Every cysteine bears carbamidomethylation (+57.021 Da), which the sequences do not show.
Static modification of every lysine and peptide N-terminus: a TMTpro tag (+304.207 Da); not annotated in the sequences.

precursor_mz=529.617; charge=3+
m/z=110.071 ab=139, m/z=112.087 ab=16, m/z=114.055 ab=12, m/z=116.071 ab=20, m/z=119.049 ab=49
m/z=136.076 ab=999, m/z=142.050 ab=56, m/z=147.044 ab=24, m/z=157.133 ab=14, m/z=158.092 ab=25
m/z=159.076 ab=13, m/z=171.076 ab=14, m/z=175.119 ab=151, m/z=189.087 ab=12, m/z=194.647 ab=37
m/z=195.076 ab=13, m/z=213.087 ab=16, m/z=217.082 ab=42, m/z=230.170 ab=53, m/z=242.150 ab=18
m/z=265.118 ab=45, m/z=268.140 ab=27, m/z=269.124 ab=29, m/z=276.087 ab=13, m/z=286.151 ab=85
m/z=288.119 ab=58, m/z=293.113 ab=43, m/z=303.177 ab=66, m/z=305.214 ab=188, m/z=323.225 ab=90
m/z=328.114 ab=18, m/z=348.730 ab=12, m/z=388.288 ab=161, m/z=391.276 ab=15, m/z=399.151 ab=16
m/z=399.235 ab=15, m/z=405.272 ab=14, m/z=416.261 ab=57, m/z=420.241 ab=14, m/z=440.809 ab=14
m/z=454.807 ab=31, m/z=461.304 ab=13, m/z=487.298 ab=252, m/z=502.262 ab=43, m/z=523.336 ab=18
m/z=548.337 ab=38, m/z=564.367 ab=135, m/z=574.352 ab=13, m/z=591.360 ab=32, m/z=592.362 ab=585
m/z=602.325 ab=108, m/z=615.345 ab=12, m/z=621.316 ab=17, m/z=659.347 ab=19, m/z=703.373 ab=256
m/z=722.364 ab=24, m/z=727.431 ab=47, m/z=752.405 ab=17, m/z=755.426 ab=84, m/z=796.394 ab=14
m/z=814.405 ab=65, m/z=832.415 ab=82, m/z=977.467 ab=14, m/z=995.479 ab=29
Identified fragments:
tag ion	305.21
y1	175.12
imm. H	110.07
y2-H2O	286.15
y4	502.26
y1-NH3	158.09
b4	722.36
b3	621.32
y6	752.41
imm. R-NH3	112.09
b1	420.24
y5	615.35
Call: DSNTLHLPTER - 90%
Mods: only the fixed ones | Intensity explained: 16% | Cleavages seen: 7 of 10 | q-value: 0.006 | From protein: Serine/threonine-protein kinase SIK3 (SIK3, Q9Y2K2) | Location: 608-618 | Order not fixed by the main ion series: S2-N3, P8-E10

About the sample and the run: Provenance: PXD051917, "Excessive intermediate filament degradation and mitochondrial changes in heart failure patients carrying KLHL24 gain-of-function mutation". Source species: Homo sapiens. Cleaved with trypsin. Instrument = Orbitrap Exploris 480; fragmentation = HCD.